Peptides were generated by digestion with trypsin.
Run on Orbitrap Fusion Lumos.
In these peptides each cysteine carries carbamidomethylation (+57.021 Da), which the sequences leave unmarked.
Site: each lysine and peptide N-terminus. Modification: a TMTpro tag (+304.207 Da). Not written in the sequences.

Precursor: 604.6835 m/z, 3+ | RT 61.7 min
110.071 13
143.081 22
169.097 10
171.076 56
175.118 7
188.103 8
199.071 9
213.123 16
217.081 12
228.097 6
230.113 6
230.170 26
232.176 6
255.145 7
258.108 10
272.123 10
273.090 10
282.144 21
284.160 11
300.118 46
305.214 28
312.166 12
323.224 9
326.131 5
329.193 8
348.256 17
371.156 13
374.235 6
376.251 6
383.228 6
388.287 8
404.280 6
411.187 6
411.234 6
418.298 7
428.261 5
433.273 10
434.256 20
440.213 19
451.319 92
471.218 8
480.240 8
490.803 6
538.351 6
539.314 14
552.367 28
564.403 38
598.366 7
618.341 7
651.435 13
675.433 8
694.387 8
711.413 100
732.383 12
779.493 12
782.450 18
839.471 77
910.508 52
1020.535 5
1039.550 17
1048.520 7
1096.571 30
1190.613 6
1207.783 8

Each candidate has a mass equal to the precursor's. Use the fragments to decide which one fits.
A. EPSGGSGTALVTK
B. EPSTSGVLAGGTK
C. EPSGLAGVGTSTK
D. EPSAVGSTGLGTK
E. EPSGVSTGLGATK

A
Matched b and y ions: 7 for A, 4 for B, 4 for C, 5 for D and 4 for E.

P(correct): 99%
Peak labels:
ion	m/z
y1	451.32
y2	552.37
y3	651.44
b1	434.26
b3	618.34
b5	732.38
b9	1048.52
whole tag	305.21